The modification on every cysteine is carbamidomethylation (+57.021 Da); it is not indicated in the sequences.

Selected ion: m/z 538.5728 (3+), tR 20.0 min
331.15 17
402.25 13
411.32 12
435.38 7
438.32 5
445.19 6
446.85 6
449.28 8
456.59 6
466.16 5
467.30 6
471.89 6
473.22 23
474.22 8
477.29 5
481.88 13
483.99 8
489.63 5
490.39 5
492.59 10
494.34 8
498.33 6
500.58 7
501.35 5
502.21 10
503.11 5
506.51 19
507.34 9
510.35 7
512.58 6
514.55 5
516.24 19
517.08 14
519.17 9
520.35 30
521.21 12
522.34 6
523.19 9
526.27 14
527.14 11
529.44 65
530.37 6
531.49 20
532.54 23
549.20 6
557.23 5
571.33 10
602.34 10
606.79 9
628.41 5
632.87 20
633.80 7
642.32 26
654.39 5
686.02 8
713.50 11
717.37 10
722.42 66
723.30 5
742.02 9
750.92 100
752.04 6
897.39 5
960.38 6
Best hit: LGCWHGGEDEAAPSK (very strong)
Calculated mass: 1612.6940 Da
Intensity explained: 43%
Cleavages seen: 8 of 14
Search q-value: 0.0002
Ions assigned: 331.15 (b3 or y3), 402.25 (y4), 449.28 (b8 2+), 473.22 (y5), 474.22 (y5 isotope), 532.54 (precursor-H2O 3+), 549.20 (y11 2+), 571.33 (b10 2+), 602.34 (y6), 606.79 (b11 2+), 642.32 (y12 2+ or b12 2+), 654.39 (b5), 713.50 (y13-H2O 2+), 717.37 (y7), 722.42 (y13 2+), 750.92 (y14 2+), 897.39 (b8), 960.38 (y10)

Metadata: Peptides were fragmented with CID and the spectra were recorded on Orbitrap Fusion ETD. The fragment scans are low resolution (about ±0.5 m/z). Source: synthetic peptides.